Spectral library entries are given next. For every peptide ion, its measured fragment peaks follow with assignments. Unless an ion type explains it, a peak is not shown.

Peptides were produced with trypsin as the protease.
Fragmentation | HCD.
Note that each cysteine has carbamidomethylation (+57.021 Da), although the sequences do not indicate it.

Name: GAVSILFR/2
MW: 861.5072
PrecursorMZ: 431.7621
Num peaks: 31
72.082 100 imm. V
86.097 30 imm. L/I
101.071 14 a(2)
112.087 1 imm. R-NH3
120.081 7 imm. F
129.066 12 b(2)
143.118 5 internal AV-CO
158.093 2 y(1)-NH3
159.113 3 internal VS-CO
169.097 6 internal VS-H2O
171.113 2 internal AV
173.129 4 internal SI-CO
175.119 12 y(1)
183.113 5 internal SI-H2O
187.108 6 internal VS
200.140 1 a(3)
201.123 5 internal SI
228.134 5 b(3)
233.165 2 internal LF-CO
261.159 1 internal LF
297.156 3 b(4)-H2O
305.161 5 y(2)-NH3
314.208 2 internal SIL
315.166 2 b(4)
322.188 7 y(2)
418.246 3 y(3)-NH3
435.272 16 y(3)
548.356 13 y(4)
617.377 1 y(5)-H2O
635.388 46 y(5)
734.456 7 y(6)
Match probability: 99%

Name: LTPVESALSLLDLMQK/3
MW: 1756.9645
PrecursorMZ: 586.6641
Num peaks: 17
129.103 11 y(1)-H2O
130.087 13 y(1)-NH3
147.114 19 y(1)
187.144 41 a(2)
197.129 36 b(2)-H2O
215.139 49 b(2)
229.119 27 internal VE
257.164 18 y(2)-H2O
260.108 15 internal MQ
326.172 27 internal PVE
374.206 15 y(6)++
406.212 40 y(3)
519.293 25 y(4)
634.327 100 y(5)
747.402 76 y(6)
860.493 30 y(7)
947.528 42 y(8)
Match probability: 99%

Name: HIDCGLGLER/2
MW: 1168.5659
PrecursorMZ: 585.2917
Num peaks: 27
84.045 4 imm. E-H2O
86.097 24 imm. L/I
102.056 4 imm. E
110.072 100 imm. H
112.087 2 imm. R-NH3
133.043 1 imm. C(cam)
158.092 3 y(1)-NH3
171.113 2 internal GL
175.119 22 y(1)
223.155 82 a(2)
251.150 33 b(2)
287.135 2 y(2)-NH3
333.087 1 internal DCG
348.166 6 b(3)-H2O
366.177 4 b(3)
417.245 1 y(3)
457.246 2 y(4)-NH3
474.267 3 y(4)
583.224 2 b(5)
587.352 2 y(5)
644.374 7 y(6)
753.330 2 b(7)
804.402 22 y(7)
902.404 2 y(8)-NH3
919.431 63 y(8)
995.451 2 b(9)
1032.514 22 y(9)
Match probability: 99%